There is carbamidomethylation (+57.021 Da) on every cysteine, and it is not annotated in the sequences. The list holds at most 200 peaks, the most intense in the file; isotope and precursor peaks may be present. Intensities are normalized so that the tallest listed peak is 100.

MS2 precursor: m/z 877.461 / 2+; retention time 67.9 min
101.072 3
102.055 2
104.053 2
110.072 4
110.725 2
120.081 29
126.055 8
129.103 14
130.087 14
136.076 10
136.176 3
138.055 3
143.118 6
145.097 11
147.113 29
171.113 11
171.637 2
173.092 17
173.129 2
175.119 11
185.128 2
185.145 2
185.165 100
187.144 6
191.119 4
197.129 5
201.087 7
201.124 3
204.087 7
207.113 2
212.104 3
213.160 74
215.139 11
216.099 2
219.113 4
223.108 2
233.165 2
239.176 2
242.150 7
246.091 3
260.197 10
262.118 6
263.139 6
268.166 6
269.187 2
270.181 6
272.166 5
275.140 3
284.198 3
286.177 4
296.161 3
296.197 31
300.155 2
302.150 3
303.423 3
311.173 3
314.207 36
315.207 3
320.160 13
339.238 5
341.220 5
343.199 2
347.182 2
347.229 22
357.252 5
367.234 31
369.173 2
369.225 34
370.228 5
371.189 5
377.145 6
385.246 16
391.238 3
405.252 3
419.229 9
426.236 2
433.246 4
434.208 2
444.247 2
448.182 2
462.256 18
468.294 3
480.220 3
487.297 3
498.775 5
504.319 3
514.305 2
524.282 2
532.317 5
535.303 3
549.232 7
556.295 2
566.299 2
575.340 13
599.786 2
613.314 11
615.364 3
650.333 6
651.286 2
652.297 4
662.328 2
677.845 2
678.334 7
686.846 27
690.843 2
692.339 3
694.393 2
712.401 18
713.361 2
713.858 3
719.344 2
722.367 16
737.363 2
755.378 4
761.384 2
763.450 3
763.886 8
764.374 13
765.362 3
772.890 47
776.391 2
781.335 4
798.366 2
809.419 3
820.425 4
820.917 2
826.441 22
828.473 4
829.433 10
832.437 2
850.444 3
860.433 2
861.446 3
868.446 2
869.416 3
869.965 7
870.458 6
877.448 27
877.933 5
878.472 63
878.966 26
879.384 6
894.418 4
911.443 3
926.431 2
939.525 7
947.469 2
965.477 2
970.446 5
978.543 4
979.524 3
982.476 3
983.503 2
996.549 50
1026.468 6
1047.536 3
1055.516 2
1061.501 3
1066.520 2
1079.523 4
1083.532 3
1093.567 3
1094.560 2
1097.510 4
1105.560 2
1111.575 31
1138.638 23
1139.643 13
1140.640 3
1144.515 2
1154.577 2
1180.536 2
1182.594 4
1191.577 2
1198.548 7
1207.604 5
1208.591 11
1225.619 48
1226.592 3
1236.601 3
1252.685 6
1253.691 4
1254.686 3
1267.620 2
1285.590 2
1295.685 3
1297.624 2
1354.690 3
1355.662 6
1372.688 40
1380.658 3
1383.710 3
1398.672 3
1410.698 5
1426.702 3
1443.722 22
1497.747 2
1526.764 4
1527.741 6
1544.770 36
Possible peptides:
1. AVAEMNPNVNVFVPPR - 65%
Peak labels: 102.055 (immonium E), 104.053 (immonium M), 120.081 (immonium F), 143.118 (a2), 171.113 (b2), 175.119 (y1), 242.150 (b3), 343.199 (a4), 369.225 (y3), 370.228 (y3 M+1), 371.189 (b4), 468.294 (y4), 615.364 (y5), 828.473 (y7), 868.446 (prec-H2O++), 1138.638 (y10), 1139.643 (y10 M+1), 1140.640 (y10 M+2), 1252.685 (y11), 1253.691 (y11 M+1), 1254.686 (y11 M+2), 1383.710 (y12)

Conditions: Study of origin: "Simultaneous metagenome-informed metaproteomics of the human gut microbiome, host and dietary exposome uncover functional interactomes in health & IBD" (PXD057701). Species listed for the study: Homo sapiens and Mus musculus. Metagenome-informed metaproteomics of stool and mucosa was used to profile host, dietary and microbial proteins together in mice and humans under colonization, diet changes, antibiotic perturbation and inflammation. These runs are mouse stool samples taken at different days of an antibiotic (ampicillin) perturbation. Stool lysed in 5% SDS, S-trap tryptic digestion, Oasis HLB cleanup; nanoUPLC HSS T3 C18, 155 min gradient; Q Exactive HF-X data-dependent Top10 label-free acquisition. The sample was digested using trypsin. Fragmentation | HCD.